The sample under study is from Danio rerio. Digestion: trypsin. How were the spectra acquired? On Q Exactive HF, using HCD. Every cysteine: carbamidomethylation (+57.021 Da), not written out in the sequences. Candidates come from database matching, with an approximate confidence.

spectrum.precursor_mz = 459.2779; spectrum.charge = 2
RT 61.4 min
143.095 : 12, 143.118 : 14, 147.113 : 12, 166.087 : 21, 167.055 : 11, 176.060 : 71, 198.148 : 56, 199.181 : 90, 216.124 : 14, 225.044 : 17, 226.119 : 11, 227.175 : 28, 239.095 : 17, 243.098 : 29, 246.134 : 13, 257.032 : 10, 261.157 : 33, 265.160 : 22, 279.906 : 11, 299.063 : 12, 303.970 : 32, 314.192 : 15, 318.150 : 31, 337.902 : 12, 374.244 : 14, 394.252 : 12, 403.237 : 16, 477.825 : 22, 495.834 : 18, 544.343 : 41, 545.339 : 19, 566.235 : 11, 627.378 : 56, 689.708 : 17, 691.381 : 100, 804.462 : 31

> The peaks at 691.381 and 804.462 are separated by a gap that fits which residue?
The residue matching the gap of 113.081 is leucine or isoleucine (L/I), residue mass 113.084.

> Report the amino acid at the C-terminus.
That is lysine (K).

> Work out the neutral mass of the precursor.
Evaluating 2 × (m/z − 1.00728) gives 916.541 Da.

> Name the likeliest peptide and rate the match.
- LLM(ox)GLLNK, probability 99%

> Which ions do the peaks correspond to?
147.113: y1
261.157: y2
374.244: y3
544.343: y5
691.381: y6
804.462: y7
227.175: b2
627.378: y6-CH4SO
199.181: a2
318.150: internal LM(ox)G

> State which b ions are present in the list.
b2.

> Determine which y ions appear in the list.
y1, y2, y3, y5, y6 and y7.

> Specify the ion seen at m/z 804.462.
The ion y7 accounts for m/z 804.462: the last 7 residues (LMGLLNK), charge 1+.